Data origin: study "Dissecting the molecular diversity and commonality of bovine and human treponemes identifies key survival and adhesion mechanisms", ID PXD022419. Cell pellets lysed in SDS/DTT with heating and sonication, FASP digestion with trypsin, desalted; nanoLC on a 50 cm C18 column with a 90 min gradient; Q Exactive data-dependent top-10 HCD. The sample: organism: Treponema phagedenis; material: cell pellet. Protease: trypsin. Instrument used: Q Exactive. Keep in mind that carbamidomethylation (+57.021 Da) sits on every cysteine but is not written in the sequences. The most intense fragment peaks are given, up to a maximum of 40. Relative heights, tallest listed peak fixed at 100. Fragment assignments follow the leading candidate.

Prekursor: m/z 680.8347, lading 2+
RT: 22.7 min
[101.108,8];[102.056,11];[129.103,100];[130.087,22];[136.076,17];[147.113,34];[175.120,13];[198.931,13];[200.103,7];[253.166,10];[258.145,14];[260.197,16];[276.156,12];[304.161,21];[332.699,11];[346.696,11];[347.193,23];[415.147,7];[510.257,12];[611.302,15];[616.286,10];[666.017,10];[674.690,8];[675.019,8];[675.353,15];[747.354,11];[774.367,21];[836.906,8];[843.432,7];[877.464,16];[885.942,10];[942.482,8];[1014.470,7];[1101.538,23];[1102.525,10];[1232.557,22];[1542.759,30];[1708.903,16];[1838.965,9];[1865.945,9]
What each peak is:
129.103,y1-H2O
147.113,y1
347.193,y3
1232.557,y10
130.087,y1-NH3
774.367,y6
136.076,Y immonium
611.302,y5
258.145,y2-H2O
510.257,y4
276.156,y2
102.056,E immonium
101.108,a1
1014.470,b8
Suggested sequence: KMAQQYTYAEK
Reliability: 99%
Formula: C60H93N15O19S
Monoisotopic mass: 1359.6493 Da
Precursor mass error: +4.1 ppm
Source protein: Histidine--tRNA ligase (hisS, A0AAE6M688)